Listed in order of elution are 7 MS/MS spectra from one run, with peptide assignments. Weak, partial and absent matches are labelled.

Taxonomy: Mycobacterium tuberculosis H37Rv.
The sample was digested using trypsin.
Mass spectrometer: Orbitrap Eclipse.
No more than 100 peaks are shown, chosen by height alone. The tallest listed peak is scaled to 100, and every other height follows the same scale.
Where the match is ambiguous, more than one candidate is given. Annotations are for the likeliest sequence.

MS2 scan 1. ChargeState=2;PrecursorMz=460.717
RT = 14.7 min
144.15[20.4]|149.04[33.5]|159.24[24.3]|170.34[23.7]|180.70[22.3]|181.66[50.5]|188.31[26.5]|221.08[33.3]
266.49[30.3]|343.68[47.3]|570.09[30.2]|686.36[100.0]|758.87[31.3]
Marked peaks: 686.36 = y6 | 343.68 = y6++
Call: M(+15.99)SPQQASR - 0.60; alternatively anything else - 0.40

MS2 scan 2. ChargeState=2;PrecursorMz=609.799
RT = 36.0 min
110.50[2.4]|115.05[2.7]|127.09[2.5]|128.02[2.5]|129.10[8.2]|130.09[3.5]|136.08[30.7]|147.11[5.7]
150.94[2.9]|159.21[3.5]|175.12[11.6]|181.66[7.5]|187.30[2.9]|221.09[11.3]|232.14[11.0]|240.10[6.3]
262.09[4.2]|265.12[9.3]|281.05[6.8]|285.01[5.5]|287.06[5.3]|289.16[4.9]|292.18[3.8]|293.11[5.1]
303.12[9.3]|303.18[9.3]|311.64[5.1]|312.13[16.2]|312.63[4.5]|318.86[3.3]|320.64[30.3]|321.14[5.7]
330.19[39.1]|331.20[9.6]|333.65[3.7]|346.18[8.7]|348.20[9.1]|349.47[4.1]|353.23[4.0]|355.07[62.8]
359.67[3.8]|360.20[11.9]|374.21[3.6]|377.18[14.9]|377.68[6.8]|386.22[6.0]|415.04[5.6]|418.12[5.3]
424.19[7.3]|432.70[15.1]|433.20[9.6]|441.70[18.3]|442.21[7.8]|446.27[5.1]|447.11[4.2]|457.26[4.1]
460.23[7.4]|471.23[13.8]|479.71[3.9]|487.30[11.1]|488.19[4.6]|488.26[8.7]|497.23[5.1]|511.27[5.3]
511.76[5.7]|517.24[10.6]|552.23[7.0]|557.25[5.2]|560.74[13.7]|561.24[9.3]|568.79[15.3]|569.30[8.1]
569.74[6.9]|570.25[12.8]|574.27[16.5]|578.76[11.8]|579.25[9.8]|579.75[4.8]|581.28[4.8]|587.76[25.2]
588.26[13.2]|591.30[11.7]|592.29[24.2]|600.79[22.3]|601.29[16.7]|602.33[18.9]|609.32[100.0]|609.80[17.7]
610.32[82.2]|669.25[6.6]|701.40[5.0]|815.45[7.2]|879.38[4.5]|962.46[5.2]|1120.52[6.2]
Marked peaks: 175.12 = y1 | 374.21 = y3 | 487.30 = y4 | 602.33 = y5 | 701.40 = y6 | 815.45 = y7 | 962.46 = y8 | 240.10 = b2-NH3 | 600.79 = prec-H2O++ | 609.80 = prec++ | 601.29 = prec-H2O++ isotope
Call: QQM(+15.99)NVDLQAR - 0.90
Formula: C48H83N17O18S
Calculated monoisotopic mass: 1217.5823 Da
Intensity explained: 12%
Species: Mycobacterium tuberculosis
Residues whose order the peaks leave open: Q8-A9

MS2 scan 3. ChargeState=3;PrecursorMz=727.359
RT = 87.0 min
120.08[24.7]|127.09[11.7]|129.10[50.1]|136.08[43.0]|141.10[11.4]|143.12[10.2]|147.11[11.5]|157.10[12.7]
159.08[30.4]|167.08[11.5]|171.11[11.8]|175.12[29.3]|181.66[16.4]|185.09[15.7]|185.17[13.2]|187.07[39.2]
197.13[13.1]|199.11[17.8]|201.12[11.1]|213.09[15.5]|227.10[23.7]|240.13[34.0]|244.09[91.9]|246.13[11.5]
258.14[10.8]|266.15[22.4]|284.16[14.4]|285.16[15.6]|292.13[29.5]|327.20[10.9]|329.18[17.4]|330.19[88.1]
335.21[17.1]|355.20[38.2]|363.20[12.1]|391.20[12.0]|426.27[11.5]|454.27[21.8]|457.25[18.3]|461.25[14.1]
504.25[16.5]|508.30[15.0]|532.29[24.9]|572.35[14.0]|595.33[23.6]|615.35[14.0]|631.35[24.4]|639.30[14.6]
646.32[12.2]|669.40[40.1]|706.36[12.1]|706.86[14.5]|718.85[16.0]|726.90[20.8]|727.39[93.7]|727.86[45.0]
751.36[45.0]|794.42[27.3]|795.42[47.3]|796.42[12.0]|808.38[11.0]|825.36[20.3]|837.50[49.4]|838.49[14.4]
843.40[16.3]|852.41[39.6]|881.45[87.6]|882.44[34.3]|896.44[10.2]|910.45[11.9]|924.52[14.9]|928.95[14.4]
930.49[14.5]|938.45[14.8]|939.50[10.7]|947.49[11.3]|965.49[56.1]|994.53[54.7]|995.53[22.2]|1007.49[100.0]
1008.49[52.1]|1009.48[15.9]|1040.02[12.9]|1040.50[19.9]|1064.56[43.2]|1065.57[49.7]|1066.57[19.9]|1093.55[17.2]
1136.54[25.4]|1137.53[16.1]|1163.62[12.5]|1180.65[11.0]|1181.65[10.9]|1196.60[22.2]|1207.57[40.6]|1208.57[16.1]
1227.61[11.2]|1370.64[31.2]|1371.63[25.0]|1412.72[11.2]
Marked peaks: 175.12 = y1 | 508.30 = y4 | 595.33 = y5 | 795.42 = y7 | 910.45 = y8 | 1007.49 = y9 | 504.25 = y9++ | 1136.54 = y10 | 1207.57 = y11 | 1370.64 = y12 | 187.07 = b2 | 244.09 = b3 | 706.36 = y6-H2O | 159.08 = a2 | 240.13 = internal-SVA-H2O | 258.14 = internal-SVA | 266.15 = internal-PSV-H2O | 284.16 = internal-PSV | 355.20 = internal-GLPS | 454.27 = internal-PSVAV | 136.08 = imm Y | 796.42 = y7 isotope | 1008.49 = y9 isotope | 1137.53 = y10 isotope | 1208.57 = y11 isotope | 1371.63 = y12 isotope
Call: DAGLPSVAVYAEPDAESPHVR - 0.99
Formula: C95H146N26O33
Calculated monoisotopic mass: 2179.0546 Da
Intensity explained: 33%
Species: Mycobacterium tuberculosis
Residues whose order the peaks leave open: D1-A2, L4-V9, A15-E16, P18-V20

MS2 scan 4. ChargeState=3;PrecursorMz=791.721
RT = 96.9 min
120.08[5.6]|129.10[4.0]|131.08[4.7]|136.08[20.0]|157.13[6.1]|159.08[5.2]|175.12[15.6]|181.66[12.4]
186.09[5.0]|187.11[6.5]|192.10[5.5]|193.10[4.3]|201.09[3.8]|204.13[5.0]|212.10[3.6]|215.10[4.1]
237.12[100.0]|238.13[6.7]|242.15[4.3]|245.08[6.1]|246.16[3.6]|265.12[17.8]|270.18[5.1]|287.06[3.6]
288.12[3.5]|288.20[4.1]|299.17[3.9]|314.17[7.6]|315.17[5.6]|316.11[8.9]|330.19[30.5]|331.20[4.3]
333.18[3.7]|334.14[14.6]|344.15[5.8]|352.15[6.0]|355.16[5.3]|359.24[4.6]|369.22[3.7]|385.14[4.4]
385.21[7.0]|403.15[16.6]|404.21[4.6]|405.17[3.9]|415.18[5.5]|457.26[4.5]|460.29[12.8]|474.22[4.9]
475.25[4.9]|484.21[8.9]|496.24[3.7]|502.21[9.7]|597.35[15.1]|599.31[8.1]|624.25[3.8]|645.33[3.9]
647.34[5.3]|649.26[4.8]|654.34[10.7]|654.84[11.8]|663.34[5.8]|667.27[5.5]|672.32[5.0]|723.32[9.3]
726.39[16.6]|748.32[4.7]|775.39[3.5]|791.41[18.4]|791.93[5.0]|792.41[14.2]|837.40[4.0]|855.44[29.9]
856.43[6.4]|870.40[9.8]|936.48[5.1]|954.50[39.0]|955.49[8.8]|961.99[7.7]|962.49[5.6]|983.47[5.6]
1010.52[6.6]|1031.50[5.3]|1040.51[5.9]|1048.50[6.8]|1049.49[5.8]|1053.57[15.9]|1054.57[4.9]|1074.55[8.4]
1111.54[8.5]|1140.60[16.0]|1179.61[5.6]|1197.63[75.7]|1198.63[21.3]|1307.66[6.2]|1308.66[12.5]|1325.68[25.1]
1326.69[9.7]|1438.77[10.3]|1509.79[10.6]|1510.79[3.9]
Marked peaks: 204.13 = y2 | 333.18 = y3 | 404.21 = y4 | 475.25 = y5 | 647.34 = y7 | 775.39 = y8 | 496.24 = y10++ | 1048.50 = y11 | 624.25 = b5 | 723.32 = b6 | 870.40 = b7 | 983.47 = b8 | 1040.51 = b9 | 1111.54 = b10 | 1325.68 = b12 | 663.34 = b12++ | 129.10 = y1-H2O | 187.11 = y2-NH3 | 315.17 = y3-H2O | 1307.66 = b12-H2O | 1308.66 = b12-NH3 | 654.34 = b12-H2O++ | 654.84 = b12-NH3++ | 120.08 = imm F | 1049.49 = y11 isotope | 1326.69 = b12 isotope
Call: DWQHGVFIGATLGSEQTAAAEGK - 0.99
Formula: C104H157N29O35
Calculated monoisotopic mass: 2372.1397 Da
Intensity explained: 19%
Species: Mycobacterium tuberculosis
Residues whose order the peaks leave open: D1-G5, T11-L12, S14-E15, T17-A18, G22-K23
Further peaks fit a co-eluting peptide: TYSAEDVVALQGSVVEEHTLAR, charge 3, m/z 792.07; its peaks: 175.12 = y1 | 246.16 = y2 | 265.12 = b2 | 352.15 = b3 | 359.24 = y3 | 460.29 = y4 | 597.35 = y5 | 726.39 = y6 | 855.44 = y7 | 954.50 = y8 | 1053.57 = y9 | 1140.60 = y10 | 1197.63 = y11 | 1438.77 = y13

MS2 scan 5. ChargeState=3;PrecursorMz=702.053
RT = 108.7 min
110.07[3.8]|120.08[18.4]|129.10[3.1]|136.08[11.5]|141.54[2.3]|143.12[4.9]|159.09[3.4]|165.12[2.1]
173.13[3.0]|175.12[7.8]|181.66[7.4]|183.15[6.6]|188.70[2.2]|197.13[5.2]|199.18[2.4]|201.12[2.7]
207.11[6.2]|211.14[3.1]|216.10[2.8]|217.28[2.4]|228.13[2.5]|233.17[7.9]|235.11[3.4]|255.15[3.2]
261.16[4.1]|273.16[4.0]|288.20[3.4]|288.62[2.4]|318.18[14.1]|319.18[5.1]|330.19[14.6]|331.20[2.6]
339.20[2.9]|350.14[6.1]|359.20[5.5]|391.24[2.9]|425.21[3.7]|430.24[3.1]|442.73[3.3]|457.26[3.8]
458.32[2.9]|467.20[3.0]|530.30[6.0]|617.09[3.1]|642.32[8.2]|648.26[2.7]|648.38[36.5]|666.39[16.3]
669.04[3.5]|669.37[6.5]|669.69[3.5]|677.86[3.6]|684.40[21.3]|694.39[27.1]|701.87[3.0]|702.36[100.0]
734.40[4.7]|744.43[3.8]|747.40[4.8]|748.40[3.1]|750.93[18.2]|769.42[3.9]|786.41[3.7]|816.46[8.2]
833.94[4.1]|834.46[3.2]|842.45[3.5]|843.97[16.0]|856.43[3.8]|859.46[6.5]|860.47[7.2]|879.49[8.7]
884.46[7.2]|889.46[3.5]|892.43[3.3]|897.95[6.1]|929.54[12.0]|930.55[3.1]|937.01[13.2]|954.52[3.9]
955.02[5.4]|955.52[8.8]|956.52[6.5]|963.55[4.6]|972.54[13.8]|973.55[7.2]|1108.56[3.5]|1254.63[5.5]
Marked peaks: 175.12 = y1 | 747.40 = y7 | 884.46 = y8 | 442.73 = y8++ | 1254.63 = y11 | 769.42 = y14++ | 833.94 = y15++ | 954.52 = y17++ | 197.13 = b2 | 1108.56 = y10-H2O | 889.46 = y16-NH3++ | 734.40 = b7-NH3 | 110.07 = imm H | 955.02 = y17++ isotope | 955.52 = y17++ 2nd isotope
Call: VPIQEALVQLEHDGIVSTR - 0.90
Formula: C92H154N26O30
Calculated monoisotopic mass: 2103.1324 Da
Intensity explained: 11%
Species: Mycobacterium tuberculosis
Residues whose order the peaks leave open: V1-P2, I3-Q4, A6-V8, Q9-E11, D13-T18

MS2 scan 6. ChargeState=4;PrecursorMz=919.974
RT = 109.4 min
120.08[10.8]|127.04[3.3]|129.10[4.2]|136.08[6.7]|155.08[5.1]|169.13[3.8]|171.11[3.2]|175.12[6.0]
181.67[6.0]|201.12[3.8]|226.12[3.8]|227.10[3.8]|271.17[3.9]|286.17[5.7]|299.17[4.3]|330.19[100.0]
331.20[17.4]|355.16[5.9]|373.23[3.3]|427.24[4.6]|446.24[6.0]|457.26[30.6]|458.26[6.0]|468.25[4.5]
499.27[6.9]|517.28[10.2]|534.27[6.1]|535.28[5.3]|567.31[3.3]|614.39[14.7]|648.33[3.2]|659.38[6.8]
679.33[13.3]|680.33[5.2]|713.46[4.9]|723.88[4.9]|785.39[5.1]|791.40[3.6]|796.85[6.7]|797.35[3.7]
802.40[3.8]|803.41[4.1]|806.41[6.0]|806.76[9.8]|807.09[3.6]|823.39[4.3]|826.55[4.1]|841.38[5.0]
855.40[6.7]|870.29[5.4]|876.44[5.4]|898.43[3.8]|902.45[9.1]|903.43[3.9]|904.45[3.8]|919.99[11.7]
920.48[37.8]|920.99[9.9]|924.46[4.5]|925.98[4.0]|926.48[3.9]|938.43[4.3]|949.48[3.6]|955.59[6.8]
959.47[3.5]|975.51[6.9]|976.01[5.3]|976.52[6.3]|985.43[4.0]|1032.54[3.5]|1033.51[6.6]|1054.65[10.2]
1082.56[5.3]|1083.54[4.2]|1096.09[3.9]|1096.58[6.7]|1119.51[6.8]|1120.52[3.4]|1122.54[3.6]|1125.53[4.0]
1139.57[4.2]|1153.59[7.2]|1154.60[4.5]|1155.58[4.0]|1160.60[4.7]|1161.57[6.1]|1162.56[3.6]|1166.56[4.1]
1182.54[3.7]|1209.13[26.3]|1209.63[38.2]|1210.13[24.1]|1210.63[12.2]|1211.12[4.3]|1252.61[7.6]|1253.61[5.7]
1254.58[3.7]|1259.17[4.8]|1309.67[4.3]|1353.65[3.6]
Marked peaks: 175.12 = y1 | 648.33 = y6 | 785.39 = y7 | 1082.56 = y10 | 1153.59 = y11 | 1309.67 = y13 | 723.88 = y14++ | 876.44 = y17++ | 925.98 = y18++ | 975.51 = y19++ | 1096.09 = y22++ | 1160.60 = y23++ | 1209.13 = y24++ | 806.41 = y24+++ | 299.17 = b4 | 446.24 = b5 | 803.41 = b8 | 355.16 = internal-PEGA | 567.31 = internal-PEGAIV | 120.08 = imm F | 926.48 = y18++ isotope | 976.01 = y19++ isotope | 976.52 = y19++ 2nd isotope | 1154.60 = y11 isotope | 1209.63 = y24++ isotope | 1210.13 = y24++ 2nd isotope | 1210.63 = y24++ 3rd isotope
Call: AGAVFVEETEQVPEGAIVVFSAHGVAPTVHVSASER - 0.99
Formula: C163H254N44O53
Calculated monoisotopic mass: 3675.8533 Da
Intensity explained: 28%
Species: Mycobacterium tuberculosis
Residues whose order the peaks leave open: A1-V4, V6-E8, T9-V12, G15-I17, F20-A22, G24-V25, P27-V29, V31-E35

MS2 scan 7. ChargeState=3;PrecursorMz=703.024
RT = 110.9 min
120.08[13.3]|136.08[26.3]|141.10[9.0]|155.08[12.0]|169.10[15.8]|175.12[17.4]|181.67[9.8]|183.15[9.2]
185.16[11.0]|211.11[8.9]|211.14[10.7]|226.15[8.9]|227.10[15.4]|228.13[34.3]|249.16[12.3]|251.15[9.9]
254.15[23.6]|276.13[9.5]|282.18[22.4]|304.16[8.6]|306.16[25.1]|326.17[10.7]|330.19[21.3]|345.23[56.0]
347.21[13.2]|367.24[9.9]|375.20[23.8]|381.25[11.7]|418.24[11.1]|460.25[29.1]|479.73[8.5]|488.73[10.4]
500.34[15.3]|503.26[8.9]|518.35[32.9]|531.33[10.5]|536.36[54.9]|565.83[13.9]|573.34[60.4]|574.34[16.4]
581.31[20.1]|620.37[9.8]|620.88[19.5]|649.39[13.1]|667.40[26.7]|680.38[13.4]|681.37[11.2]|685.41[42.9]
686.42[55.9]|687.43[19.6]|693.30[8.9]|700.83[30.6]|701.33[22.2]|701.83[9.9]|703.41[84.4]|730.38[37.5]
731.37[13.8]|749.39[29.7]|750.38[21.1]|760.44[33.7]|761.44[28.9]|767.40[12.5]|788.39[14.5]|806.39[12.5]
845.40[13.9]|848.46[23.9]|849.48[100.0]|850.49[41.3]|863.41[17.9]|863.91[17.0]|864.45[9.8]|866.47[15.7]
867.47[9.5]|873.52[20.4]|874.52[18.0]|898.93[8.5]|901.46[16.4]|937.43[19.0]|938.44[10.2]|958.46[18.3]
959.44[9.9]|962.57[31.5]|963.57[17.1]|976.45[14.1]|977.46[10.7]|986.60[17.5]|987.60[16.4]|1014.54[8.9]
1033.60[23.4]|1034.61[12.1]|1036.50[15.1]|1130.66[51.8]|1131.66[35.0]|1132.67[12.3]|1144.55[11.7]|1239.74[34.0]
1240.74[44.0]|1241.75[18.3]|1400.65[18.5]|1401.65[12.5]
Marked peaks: 175.12 = y1 | 304.16 = y2 | 730.38 = y6 | 845.40 = y7 | 958.46 = y8 | 693.30 = b5 | 806.39 = b6 | 937.43 = b7 | 1036.50 = b8 | 788.39 = b13++ | 136.08 = imm Y | 731.37 = y6 isotope | 938.44 = b7 isotope
Call: M(+15.99)RPYEIMVILDPTLDER - 0.90
Formula: C92H151N23O29S2
Calculated monoisotopic mass: 2106.0489 Da
Intensity explained: 10%
Species: Mycobacterium tuberculosis
Residues whose order the peaks leave open: M1-E5, P12-T13, L14-D15
Further peaks fit a co-eluting peptide: VQFQSGGANSPALYLLDGLR, charge 3, m/z 702.71; its peaks: 228.13 = b2 | 345.23 = y3 | 375.20 = b3 | 460.25 = y4 | 503.26 = b4 | 573.34 = y5 | 686.42 = y6 | 849.48 = y7 | 962.57 = y8 | 976.45 = b10 | 1033.60 = y9 | 1130.66 = y10 | 1144.55 = b12